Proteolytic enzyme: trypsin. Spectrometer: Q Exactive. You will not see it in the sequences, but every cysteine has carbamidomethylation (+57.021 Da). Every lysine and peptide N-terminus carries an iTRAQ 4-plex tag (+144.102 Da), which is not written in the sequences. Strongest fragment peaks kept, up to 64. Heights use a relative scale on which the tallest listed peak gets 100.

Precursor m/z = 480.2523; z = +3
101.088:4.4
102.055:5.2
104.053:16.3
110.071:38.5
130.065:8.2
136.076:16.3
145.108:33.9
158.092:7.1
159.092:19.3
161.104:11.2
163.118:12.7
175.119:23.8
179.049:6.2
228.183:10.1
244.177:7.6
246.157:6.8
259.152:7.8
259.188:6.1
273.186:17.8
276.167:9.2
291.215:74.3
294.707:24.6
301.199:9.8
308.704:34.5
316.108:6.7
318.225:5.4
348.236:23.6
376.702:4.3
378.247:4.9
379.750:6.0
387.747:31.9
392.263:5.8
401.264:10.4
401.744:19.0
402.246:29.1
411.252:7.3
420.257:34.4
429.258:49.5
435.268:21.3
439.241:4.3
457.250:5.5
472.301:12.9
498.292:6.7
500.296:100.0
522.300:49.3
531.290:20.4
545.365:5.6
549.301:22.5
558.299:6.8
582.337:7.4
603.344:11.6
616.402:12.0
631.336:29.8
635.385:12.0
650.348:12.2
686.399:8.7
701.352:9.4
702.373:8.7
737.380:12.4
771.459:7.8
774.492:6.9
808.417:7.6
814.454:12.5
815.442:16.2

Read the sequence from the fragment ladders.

The precursor ion (m/z 480.2523, charge 3+) has a neutral mass of 1437.735 Da.

y series from the C-terminal end, starting value H2O + H+ (19.018):
y1 291.215: +272.197 = K(+144.10)
y2 420.257: +129.042 = E
y3 549.301: +129.044 = E
y4 650.348: +101.047 = T
y5 737.380: +87.032 = S
y6 808.417: +71.037 = A
Mass difference, last y ion to MH+: 630.33 = an open gap

b-ion ladder, read starting at the N-terminus, from a single proton (1.007):
b1 244.177: +243.170 = V with the terminal +144.10
b2 301.199: +57.022 = G
b3 429.258: +128.059 = Q
b4 500.296: +71.038 = A
b5 631.336: +131.040 = M
b6 702.373: +71.037 = A

The matched sequence, VGQAMASTEEK, has a theoretical mass of 1437.738 Da.

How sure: near certain
What each peak is: 102.06 is Imm-E, 104.05 is Imm-M, 145.11 is whole tag, 244.18 is b_1+, 291.22 is y_1+, 301.20 is b_2+, 401.26 is a_3+, 402.25 is y_2-H2O+, 411.25 is b_3-H2O+, 420.26 is y_2+, 429.26 is b_3+, 472.30 is a_4+, 500.30 is b_4+, 531.29 is y_3-H2O+, 549.30 is y_3+, 603.34 is a_5+, 631.34 is b_5+, 650.35 is y_4+, 702.37 is b_6+, 737.38 is y_5+, 808.42 is y_6+